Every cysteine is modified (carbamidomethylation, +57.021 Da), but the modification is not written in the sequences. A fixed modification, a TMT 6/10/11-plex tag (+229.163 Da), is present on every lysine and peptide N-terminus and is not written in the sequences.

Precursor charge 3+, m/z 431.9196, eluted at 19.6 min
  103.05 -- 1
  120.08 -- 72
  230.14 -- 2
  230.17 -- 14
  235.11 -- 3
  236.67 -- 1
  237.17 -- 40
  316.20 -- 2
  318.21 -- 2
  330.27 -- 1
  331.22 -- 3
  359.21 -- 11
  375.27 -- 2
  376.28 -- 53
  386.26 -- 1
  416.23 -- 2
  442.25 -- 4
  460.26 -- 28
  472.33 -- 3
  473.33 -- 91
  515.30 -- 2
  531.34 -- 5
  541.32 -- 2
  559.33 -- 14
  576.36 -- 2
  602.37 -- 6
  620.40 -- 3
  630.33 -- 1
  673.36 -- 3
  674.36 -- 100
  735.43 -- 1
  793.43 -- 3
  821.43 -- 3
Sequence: ETVDFPK, probability 0.99
Molecular formula: C54[13C]8H98N10[15N]2O17 | Precursor error: -0.9 ppm | Intensity explained: 93% | Bond coverage: 6 of 6 | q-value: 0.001 | Observed mass: 1292.737 Da
Marked peaks: 120.08 imm. F | 230.17 cleaved tag | 237.17 y2++ | 331.22 a1 | 359.21 b1 | 376.28 y1 | 442.25 b2-H2O | 460.26 b2 | 473.33 y2 | 531.34 a3 | 541.32 b3-H2O | 559.33 b3 | 620.40 y3 | 674.36 b4 | 735.43 y4 | 793.43 a5 | 821.43 b5

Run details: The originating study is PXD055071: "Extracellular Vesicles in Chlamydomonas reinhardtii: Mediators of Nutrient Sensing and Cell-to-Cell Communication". The biological material was derived from Chlamydomonas reinhardtii. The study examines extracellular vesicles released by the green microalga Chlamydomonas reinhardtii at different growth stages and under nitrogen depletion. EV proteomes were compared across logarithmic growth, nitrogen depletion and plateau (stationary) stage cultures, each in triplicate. Sample conditions: material: extracellular vesicles from culture medium. The peptides come from proteins digested with trypsin. Tandem mass spectra were obtained on Orbitrap Fusion by means of HCD fragmentation.